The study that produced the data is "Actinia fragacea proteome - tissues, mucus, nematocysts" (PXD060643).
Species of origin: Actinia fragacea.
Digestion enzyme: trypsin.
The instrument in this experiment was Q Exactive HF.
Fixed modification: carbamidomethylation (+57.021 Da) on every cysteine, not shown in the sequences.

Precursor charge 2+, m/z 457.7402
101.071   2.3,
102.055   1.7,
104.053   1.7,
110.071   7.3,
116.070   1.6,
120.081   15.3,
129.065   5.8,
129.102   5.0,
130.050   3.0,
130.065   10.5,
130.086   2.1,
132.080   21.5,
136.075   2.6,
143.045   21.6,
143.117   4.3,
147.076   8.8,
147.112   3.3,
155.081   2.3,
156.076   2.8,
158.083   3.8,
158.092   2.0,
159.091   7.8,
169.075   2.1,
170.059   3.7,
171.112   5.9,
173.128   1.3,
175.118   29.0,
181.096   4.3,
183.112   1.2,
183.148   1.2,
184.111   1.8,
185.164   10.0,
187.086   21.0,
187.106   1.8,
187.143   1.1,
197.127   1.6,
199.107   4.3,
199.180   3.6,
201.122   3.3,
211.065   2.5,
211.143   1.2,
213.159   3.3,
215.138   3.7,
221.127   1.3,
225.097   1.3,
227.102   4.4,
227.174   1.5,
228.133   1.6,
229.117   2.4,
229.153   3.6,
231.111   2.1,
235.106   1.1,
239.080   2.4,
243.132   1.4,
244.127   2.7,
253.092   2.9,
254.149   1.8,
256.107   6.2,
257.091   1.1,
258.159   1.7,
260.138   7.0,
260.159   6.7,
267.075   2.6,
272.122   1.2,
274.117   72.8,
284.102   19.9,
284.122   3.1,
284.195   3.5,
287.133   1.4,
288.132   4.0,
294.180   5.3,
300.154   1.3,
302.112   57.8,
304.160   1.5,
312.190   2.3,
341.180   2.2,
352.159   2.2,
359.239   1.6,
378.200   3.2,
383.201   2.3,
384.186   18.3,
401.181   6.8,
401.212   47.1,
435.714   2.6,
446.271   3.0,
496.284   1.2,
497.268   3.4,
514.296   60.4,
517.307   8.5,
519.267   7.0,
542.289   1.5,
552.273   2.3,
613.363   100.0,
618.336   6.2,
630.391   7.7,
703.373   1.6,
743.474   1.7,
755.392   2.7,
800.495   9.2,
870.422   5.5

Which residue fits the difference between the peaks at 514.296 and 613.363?
The observed gap, 99.067, agrees with the residue mass of valine (V), 99.068.

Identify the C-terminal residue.
Arginine (R)

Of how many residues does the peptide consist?
Residues: 7.

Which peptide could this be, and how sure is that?
  DWVLPER: confident

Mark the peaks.
| m/z | ion |
|---|---|
| 102.055 | Imm-E |
| 158.092 | y1-NH3 |
| 159.091 | Imm-W |
| 175.118 | y1 |
| 183.148 | int. LP-CO |
| 185.164 | int. VL-CO |
| 199.107 | int. PE-CO |
| 211.143 | int. LP |
| 213.159 | int. VL |
| 227.102 | int. PE |
| 274.117 | a2 |
| 284.102 | b2-H2O |
| 287.133 | y2-NH3 |
| 302.112 | b2 |
| 304.160 | y2 |
| 383.201 | y3-H2O |
| 384.186 | y3-NH3 |
| 401.181 | b3 |
| 401.212 | y3 |
| 496.284 | y4-H2O |
| 497.268 | y4-NH3 |
| 514.296 | y4 |
| 613.363 | y5 |

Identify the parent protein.
Reticulocalbin-3 (LOC116294963, A0A6P8HSW0, Actinia tenebrosa), residues 255 to 261.

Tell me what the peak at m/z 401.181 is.
m/z 401.181: b3, the first 3 residues (DWV), charge 1+.